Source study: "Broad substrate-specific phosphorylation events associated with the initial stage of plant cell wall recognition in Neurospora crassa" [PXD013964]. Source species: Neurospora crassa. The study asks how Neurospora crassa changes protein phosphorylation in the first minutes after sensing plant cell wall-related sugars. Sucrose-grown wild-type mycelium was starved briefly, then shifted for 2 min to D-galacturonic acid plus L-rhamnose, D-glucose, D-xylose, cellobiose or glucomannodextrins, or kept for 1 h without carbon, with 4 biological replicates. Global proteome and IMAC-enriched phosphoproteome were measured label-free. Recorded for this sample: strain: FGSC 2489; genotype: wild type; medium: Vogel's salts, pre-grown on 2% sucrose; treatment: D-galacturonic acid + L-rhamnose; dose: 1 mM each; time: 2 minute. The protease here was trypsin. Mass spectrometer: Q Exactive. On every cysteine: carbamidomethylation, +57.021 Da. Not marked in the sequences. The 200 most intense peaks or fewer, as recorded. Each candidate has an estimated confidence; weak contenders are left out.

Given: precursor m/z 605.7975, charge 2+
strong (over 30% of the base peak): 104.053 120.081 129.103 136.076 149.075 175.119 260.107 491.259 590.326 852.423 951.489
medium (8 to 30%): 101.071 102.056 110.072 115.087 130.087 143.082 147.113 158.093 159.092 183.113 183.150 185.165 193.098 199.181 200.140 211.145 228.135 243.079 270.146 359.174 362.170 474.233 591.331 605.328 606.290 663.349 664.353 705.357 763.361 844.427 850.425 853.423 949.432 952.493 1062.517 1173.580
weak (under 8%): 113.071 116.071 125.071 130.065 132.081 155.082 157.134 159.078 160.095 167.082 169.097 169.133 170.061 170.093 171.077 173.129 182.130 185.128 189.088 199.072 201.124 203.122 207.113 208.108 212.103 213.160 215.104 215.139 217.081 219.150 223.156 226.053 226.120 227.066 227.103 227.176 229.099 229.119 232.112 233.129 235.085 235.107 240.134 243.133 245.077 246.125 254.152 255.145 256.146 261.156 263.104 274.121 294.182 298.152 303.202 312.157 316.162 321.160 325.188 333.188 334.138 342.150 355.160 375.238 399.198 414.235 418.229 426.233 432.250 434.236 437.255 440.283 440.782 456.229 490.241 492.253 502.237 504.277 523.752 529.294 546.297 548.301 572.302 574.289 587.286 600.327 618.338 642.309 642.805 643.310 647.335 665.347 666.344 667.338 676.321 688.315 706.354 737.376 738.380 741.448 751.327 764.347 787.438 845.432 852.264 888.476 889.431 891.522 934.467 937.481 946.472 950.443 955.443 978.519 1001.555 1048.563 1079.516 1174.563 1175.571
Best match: MQVFDVGTGTR (0.99)
Chemical formula: C51H83N15O17S
Error: -0.6 ppm
Intensity explained: 46%
Bonds covered: 8 of 10
Measured neutral mass: 1209.580 Da
Assigned peaks:
  101.07 imm Q
  104.05 imm M
  120.08 imm F
  158.09 y(1)-NH3
  159.08 internal GT
  175.12 y(1)
  200.14 internal QV-CO
  215.10 internal DV
  228.14 internal QV
  232.11 a(2)
  235.11 internal FD-CO
  243.08 b(2)-NH3
  260.11 b(2)
  263.10 internal FD
  316.16 y(3)-NH3
  333.19 y(3)
  342.15 b(3)-NH3
  359.17 b(3)
  362.17 internal VFD
  434.24 y(4)
  474.23 y(5)-NH3
  491.26 y(5)
  590.33 y(6)
  591.33 y(6)+i
  705.36 y(7)
  706.35 y(7)+i
  852.42 y(8)
  853.42 y(8)+i
  934.47 y(9)-NH3
  951.49 y(9)
  952.49 y(9)+i
  1062.52 y(10)-NH3